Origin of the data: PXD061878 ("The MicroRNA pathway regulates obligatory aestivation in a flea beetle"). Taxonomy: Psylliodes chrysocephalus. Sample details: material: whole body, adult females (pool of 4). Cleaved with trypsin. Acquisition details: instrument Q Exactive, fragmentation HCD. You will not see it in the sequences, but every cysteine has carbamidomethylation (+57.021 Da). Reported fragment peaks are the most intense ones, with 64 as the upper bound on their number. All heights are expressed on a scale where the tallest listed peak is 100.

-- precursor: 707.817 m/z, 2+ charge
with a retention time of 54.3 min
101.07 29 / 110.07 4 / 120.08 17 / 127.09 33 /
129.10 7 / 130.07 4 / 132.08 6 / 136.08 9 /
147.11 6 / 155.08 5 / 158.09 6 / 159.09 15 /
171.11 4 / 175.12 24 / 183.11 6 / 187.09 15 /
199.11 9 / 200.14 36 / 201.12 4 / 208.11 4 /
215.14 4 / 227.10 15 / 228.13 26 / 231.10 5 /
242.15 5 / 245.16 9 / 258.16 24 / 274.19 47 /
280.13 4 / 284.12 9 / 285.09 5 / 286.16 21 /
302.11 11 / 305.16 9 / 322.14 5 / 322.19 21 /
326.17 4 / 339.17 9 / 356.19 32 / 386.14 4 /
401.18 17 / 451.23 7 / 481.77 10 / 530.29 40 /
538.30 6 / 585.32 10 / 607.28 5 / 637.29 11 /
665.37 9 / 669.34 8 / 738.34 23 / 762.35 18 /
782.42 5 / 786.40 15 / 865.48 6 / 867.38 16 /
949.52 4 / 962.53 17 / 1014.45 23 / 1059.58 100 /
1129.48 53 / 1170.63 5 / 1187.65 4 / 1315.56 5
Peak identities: y1 175.12; y3 451.23; y5 637.29; y6 738.34; y7 867.38; y8 1014.45; y9 1129.48; y10 1315.56; b2 286.16; b3 401.18; y1-NH3 158.09; a2 258.16; imm(F) 120.08; imm(W) 159.09
Interpretation: VWDFETGEFER - 98%
Share of listed intensity explained: 28%
Cleavages seen: 8 of 10
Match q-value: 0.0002
Taxon: Psylliodes chrysocephalus
Precursor neutral mass: 1413.619 Da
Residues the ladder does not order: G7-E8, F9-E10